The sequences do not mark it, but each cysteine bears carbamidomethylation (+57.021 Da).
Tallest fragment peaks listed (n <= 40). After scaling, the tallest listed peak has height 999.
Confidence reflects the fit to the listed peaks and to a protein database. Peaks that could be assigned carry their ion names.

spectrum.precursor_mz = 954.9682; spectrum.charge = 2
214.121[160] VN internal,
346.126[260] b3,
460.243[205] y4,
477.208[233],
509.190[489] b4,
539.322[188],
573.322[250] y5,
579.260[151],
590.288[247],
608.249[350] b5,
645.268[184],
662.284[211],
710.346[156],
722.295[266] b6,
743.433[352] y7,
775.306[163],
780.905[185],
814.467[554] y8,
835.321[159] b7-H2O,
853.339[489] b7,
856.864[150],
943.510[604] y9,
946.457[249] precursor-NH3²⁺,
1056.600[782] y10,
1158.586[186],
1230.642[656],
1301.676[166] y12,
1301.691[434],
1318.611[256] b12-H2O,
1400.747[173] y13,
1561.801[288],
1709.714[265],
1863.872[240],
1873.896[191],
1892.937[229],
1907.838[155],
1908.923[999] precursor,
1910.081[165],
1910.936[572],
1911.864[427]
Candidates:
- TDEYVNMLEAGIIDPTK [secure]
Elemental formula: C83H133N19O30S
Theoretical neutral mass: 1907.9186 Da
Bonds covered: 10 of 16
From protein: Chaperonin GroEL (groL, A0A3M7TK91)
Taxon: Chryseobacterium nematophagum
Precursor neutral mass: 1907.922 Da

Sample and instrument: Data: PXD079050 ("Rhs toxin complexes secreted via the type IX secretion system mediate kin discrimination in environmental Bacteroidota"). The sample comes from Chryseobacterium nematophagum. Conditions of this sample: material: culture supernatant (secreted proteins); time: overnight culture; extract: TCA precipitation. Digestion was done with trypsin. Instrument for these spectra: timsTOF HT.